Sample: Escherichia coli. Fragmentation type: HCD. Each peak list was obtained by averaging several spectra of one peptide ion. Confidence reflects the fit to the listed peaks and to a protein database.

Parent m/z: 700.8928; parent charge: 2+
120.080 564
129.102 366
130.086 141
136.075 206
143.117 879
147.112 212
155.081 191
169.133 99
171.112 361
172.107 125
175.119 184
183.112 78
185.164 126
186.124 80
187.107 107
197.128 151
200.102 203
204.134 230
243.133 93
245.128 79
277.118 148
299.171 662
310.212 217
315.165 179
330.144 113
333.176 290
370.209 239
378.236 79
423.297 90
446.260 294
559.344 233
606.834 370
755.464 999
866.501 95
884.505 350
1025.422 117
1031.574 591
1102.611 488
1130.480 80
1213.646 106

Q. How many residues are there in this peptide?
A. 13 amino acid residues.

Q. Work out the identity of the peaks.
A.
immonium F 120.080
y(1)-H2O+ 129.102
y(1)-NH3+ 130.086
a(2)+ 143.117
y(1)+ 147.112
int(PV-CO) 169.133
b(2)+ 171.112
int(QA-CO) 172.107
y(2)-H2O+ 186.124
y(2)-NH3+ 187.107
int(PV) 197.128
int(QA) 200.102
y(2)+ 204.134
int(IE) 243.133
int(FE) 277.118
b(3)+ 299.171
int(PVL) 310.212
y(3)-H2O+ 315.165
y(3)+ 333.176
b(4)+ 370.209
y(7)++ 378.236
int(PVLI) 423.297
y(4)+ 446.260
y(5)+ 559.344
y(11)-H2O++ 606.834
y(7)+ 755.464
y(8)-H2O+ 866.501
y(8)+ 884.505
y(9)+ 1031.574
y(10)+ 1102.611
y(11)-NH3+ 1213.646

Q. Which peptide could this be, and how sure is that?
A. GIQAFEPVLIEGK - 0.99